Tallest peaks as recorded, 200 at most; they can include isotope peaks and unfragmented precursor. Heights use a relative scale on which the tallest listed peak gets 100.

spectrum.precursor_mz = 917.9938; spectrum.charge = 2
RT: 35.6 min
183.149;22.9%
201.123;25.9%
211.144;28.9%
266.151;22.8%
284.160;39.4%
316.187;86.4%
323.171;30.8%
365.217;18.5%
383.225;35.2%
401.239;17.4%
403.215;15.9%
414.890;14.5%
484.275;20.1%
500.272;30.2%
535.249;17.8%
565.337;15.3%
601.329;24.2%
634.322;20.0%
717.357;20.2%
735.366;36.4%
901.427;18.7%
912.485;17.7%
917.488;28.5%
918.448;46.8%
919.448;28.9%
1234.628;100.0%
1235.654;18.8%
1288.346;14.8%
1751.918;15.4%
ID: VTTVVTPPQPDVTPSPLS
Match probability: 90%
Modifications: none
Molecular formula: C82H135N19O28
Mass error: +0.4 ppm
Cleavages seen: 7 of 17
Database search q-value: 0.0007
Specificity: one end was not made by the enzyme
Residues the ladder does not order: V1-T2, T3-V4, V5-T6, P7-V12, P16-S18
Annotated peaks:
int PL-CO: 183.149
b2: 201.123
int PL: 211.144
b3-H2O: 284.160
y3: 316.187
int PPQ: 323.171
b4-H2O: 383.225
b4: 401.239
y4: 403.215
y5: 500.272
int PPQPD: 535.249
y6: 601.329
int PPQPDV: 634.322
y12: 1234.628

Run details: The protein sample was treated with trypsin for digestion. MS2 fragmentation method: HCD.